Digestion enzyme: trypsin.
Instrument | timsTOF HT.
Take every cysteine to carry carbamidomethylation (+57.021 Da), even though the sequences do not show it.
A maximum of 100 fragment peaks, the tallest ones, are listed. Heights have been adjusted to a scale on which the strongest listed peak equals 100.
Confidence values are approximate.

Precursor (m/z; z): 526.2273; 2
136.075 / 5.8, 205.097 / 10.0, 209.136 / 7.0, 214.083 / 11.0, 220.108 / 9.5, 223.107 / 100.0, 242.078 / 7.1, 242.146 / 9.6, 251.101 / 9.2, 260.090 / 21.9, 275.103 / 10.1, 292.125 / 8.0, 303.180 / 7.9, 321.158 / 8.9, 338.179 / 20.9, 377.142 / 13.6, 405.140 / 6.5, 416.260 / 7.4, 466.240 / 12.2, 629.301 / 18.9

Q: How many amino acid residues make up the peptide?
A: The peptide has 8 residues.

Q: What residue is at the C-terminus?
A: Residue: arginine (R).

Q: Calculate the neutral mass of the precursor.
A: 1050.440 Da, from (m/z − 1.00728) × 2.

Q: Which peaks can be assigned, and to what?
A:
| m/z | ion |
|---|---|
| 338.179 | y(2)+ |
| 466.240 | y(3)+ |
| 629.301 | y(4)+ |
| 260.090 | b(3)+ |
| 321.158 | y(2)-NH3+ |
| 242.078 | b(3)-H2O+ |
| 405.140 | b(4)-H2O+ |
| 136.075 | imm(Y) |

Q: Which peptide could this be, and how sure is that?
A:
1. GDSYYQYR | 0.99